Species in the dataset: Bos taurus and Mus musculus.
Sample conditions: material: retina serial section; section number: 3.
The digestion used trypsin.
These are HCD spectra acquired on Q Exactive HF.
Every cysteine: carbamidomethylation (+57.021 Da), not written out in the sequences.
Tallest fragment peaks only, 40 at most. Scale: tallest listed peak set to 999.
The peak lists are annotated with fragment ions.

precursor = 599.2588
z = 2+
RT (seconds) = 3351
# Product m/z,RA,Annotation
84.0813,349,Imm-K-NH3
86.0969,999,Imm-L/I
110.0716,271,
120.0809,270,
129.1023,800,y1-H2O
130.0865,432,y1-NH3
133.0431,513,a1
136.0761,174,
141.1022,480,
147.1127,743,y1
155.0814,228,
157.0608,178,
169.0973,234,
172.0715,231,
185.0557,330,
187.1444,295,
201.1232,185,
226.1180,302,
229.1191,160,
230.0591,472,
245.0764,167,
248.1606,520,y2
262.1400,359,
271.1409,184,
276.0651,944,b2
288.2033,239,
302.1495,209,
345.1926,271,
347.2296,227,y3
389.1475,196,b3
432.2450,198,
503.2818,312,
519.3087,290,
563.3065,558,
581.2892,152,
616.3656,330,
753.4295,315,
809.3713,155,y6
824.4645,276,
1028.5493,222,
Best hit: CDIDEW(diox)VTK [85%]
Modifications: dioxidation on W6; Calculated mass: 1196.5020 Da; Precursor error: +0.9 ppm; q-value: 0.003; Protein: Retinoschisin (Rs1, Q9Z1L4); Organism: Mus musculus; Order not fixed by the main ion series: C1-D2, D4-W6